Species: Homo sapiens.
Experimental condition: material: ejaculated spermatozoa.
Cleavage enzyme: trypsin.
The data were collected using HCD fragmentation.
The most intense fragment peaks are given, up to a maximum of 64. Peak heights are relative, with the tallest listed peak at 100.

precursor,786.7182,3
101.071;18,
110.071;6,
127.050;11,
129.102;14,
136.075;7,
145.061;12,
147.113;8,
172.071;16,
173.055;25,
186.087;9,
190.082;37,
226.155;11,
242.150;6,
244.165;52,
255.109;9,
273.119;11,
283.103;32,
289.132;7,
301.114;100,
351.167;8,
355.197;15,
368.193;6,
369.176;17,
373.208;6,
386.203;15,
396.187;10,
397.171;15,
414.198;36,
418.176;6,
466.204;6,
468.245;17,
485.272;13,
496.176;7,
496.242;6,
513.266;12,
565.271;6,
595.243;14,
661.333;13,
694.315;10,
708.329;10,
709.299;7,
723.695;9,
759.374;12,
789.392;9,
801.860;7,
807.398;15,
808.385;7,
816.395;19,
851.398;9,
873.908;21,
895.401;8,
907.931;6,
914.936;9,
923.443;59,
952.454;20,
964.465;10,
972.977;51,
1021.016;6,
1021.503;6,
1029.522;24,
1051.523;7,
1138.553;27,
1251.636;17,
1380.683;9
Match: N(deam)GQLVVDNHEISVYQC(cam)KEPK
Certainty: medium
Competing matches: NGQ(deam)LVVDNHEISVYQC(cam)KEPK, very low
Peak annotations (first sequence):
301.114 b3
923.443 y15^2
244.165 y2
972.977 y16^2
414.198 b4
283.103 b3-H2O
1138.553 y9
173.055 b2
1029.522 y17^2
873.908 y14^2
952.454 y7
816.395 y13^2
101.071 imm(Q)
1251.636 y10
386.203 a4
355.197 y3-H2O
397.171 b4-NH3
807.398 y13-H2O^2
129.102 y1-H2O
485.272 a5
661.333 y5
513.266 b5
759.374 y12^2
145.061 a2
226.155 y2-H2O
273.119 a3
396.187 b4-H2O
964.465 y16-NH3^2
186.087 int(GQ)
914.936 y15-NH3^2
789.392 y6
1380.683 y11
147.113 y1
1051.523 y8
496.176 int(DNHE)
289.132 int(C(cam)K)
136.075 imm(Y)
496.242 b5-NH3
110.071 imm(H)
373.208 y3
466.204 int(VDNH)
242.150 y4-H2O^2
418.176 int(C(cam)KE)